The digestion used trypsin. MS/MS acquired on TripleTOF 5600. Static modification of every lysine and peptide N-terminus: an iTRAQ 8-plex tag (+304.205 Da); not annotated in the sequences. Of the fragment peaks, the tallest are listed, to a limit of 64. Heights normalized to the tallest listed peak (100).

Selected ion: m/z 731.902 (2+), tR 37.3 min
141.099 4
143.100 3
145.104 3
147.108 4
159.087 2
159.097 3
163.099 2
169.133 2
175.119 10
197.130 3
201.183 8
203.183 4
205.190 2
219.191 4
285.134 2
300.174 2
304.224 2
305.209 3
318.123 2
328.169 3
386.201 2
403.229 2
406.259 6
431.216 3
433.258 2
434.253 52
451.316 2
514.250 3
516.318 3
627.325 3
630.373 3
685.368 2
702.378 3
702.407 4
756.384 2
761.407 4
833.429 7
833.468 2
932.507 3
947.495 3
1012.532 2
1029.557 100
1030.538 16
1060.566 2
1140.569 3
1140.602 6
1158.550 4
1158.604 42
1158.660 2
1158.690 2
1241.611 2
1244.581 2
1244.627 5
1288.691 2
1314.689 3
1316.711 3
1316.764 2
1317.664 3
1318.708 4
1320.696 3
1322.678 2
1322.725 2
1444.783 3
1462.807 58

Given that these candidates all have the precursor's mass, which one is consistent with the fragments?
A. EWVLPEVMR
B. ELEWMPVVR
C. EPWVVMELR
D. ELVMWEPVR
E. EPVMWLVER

E
The b and y ion matches total 4 for A, 4 for B, 5 for C, 4 for D and 13 for E.

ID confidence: 99%
Peak annotations: 169.133 [int PV-CO]; 175.119 [y1]; 197.130 [int PV]; 328.169 [int PVM]; 386.201 [y3-NH3]; 403.229 [y3]; 406.259 [a1]; 434.253 [b1]; 514.250 [int PVMW]; 516.318 [y4]; 630.373 [b3]; 685.368 [y5-NH3]; 702.407 [y5]; 761.407 [b4]; 833.429 [y6]; 932.507 [y7]; 947.495 [b5]; 1012.532 [y8-NH3]; 1029.557 [y8]; 1060.566 [b6]; 1288.691 [b8]; 1462.807 [p]